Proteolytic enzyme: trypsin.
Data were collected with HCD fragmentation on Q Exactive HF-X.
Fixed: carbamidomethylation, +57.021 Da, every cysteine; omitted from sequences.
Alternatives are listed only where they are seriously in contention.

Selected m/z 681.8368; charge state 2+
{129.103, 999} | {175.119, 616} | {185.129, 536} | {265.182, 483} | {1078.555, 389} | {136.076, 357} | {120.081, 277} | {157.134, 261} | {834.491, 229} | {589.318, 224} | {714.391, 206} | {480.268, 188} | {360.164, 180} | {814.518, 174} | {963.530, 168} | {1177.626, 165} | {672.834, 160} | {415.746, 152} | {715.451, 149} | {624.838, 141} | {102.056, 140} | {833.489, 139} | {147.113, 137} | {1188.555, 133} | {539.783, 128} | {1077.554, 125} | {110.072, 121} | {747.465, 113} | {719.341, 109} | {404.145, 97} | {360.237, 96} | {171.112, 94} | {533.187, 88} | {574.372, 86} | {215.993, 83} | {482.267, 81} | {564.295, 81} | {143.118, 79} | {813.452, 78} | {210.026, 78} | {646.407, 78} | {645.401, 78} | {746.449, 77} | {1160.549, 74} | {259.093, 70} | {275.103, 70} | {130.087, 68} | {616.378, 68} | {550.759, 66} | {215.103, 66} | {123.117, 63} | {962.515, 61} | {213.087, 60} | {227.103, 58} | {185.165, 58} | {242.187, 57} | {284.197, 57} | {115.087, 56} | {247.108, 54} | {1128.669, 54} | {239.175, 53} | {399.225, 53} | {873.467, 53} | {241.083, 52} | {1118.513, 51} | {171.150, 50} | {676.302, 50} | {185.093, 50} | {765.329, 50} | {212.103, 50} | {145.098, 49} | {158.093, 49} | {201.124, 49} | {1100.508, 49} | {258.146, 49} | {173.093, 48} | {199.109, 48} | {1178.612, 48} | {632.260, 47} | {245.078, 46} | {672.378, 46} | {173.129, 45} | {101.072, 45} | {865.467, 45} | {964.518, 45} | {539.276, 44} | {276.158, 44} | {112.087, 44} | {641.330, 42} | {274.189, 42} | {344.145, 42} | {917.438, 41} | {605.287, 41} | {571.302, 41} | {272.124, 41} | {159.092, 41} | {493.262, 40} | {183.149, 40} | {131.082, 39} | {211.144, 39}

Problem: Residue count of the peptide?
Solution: It has 11 residues.

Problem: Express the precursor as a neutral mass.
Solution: Multiplying (m/z − 1.00728) by 2 gives a neutral mass of 1361.659 Da.

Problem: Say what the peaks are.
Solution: 175.119 is y1, 274.189 is y2, 415.746 is y7^2, 480.268 is y8^2, 275.103 is b2, 404.145 is b3, 533.187 is b4, 632.260 is b5, 1188.555 is b10, 158.093 is y1-NH3, 714.391 is y6-NH3, 813.452 is y7-NH3, 247.108 is a2, 672.834 is parent-H2O^2, 101.072 is imm Q, 102.056 is imm E, 112.087 is imm R-NH3, 136.076 is imm Y

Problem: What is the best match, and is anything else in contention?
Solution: [Gln->pyro-Glu]-QYEEVSDRVVR, very high